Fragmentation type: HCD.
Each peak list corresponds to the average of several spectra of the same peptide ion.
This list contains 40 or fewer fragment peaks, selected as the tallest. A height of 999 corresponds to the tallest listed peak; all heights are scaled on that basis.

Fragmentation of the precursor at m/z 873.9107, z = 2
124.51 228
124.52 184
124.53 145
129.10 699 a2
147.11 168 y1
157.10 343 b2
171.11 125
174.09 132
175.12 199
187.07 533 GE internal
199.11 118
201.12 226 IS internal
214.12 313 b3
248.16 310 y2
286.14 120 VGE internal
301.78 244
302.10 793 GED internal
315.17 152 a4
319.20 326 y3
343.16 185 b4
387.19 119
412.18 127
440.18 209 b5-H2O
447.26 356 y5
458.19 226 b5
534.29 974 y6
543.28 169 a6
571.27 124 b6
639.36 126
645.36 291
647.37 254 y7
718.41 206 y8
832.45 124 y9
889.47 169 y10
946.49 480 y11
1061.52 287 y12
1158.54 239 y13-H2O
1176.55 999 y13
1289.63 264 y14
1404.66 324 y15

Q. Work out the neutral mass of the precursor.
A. The neutral mass is 1745.807 Da, from (m/z − 1.00728) × 2.

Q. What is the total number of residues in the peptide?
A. Its length is 19 residues.

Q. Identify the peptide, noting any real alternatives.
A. GVGEDIS(+27.99)DGGNAISGAATK
Assignment confidence: very strong

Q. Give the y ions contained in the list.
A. y1, y2, y3, y5, y6, y7, y8, y9, y10, y11, y12, y13, y14 and y15.

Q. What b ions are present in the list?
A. b2, b3, b4, b5 and b6.

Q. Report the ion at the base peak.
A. Ion y13 is the peak at m/z 1176.55: the last 13 residues (SDGGNAISGAATK), charge 1+.